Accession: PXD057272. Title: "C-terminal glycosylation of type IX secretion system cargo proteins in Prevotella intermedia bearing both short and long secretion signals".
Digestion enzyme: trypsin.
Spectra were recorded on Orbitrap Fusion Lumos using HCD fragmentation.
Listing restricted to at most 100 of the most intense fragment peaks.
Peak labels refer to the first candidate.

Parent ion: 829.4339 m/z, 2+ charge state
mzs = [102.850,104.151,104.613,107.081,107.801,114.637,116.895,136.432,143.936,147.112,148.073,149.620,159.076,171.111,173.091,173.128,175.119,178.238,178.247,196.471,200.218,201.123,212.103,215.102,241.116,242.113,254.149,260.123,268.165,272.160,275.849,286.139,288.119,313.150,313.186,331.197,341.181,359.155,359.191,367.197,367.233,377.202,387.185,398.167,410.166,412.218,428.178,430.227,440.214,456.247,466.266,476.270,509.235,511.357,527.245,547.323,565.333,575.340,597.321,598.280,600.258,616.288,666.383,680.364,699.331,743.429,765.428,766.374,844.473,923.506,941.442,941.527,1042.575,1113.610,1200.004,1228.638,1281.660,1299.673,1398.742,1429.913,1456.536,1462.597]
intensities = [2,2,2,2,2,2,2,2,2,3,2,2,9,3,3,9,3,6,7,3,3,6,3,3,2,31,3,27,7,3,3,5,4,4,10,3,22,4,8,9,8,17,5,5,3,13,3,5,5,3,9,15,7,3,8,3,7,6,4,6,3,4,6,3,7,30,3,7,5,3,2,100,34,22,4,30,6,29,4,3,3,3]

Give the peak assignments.
147.112 -> y1 | 159.076 -> b2 | 171.111 -> int(VA) | 173.091 -> int(AT) | 173.128 -> int(TV-CO) | 201.123 -> int(TV) | 242.113 -> b3-H2O | 254.149 -> int(ATV-H2O) | 260.123 -> b3 | 268.165 -> int(PAV) | 272.160 -> int(ATV) | 286.139 -> int(VAD) | 288.119 -> int(DAT) | 331.197 -> a4 | 341.181 -> b4-H2O | 359.155 -> int(ADAT) | 359.191 -> b4 | 367.197 -> int(PTPA) | 367.233 -> int(PAVV) | 377.202 -> y3 | 387.185 -> int(TVAD) | 412.218 -> b5-H2O | 430.227 -> b5 | 466.266 -> int(PTPAV) | 476.270 -> y4 | 527.245 -> b6-H2O | 565.333 -> int(PTPAVV) | 575.340 -> y5 | 597.321 -> int(PAVVTE) | 598.280 -> b7-H2O | 616.288 -> b7 | 699.331 -> b8-H2O | 743.429 -> y7 | 844.473 -> y8 | 941.527 -> y9 | 1042.575 -> y10 | 1113.610 -> y11 | 1228.638 -> y12 | 1281.660 -> b14 | 1299.673 -> y13 | 1398.742 -> y14

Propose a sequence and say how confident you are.
SATVADATPTPAVVTEK
ID confidence: almost certain, 99%

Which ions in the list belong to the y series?
y1, y3, y4, y5, y7, y8, y9, y10, y11, y12, y13 and y14.